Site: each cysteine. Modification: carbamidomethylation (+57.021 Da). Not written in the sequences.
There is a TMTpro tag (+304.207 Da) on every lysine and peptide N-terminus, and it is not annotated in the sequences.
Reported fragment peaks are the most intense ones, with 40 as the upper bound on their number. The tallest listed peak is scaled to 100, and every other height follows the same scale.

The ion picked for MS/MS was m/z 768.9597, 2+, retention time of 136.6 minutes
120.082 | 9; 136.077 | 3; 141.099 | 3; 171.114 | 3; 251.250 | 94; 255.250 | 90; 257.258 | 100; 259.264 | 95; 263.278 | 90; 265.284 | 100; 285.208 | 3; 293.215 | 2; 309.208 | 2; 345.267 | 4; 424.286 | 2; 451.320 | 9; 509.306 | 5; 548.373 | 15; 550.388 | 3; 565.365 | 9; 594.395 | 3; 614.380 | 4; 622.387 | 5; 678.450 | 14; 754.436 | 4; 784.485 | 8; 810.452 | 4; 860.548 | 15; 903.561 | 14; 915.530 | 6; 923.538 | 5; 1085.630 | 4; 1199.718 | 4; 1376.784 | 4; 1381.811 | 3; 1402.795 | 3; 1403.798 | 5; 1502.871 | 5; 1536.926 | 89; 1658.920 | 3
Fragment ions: {"F immonium": 120.082, "Y immonium": 136.077, "a1": 424.286, "y1": 451.320, "b2": 509.306, "a3": 594.395, "y2": 614.380, "b3": 622.387, "y4": 784.485, "b5": 810.452, "y5": 915.530, "b6": 923.538, "y7": 1085.630}
Plausible peptides: {"FGIMGLYK": 0.90}
Chemical formula: C61[13C]14H119N11[15N]4O16S; Theoretical neutral mass: 1535.9031 Da; Source protein: Peroxisomal membrane protein PMP34 (Slc25a17, G3IGY2); Residues: 261-268; Observed mass: 1535.905 Da

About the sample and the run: The analysed material came from Cricetulus griseus. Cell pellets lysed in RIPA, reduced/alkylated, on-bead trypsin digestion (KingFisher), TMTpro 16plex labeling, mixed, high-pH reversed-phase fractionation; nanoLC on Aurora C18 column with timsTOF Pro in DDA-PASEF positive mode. Sample details: run type: fraction series; strain: CHO-K1 GS; material: cells; extract: tryptic peptides, high pH reversed-phase fraction; fraction: fraction 4. Proteins were subjected to digestion with trypsin. Instrument for these spectra: timsTOF Pro.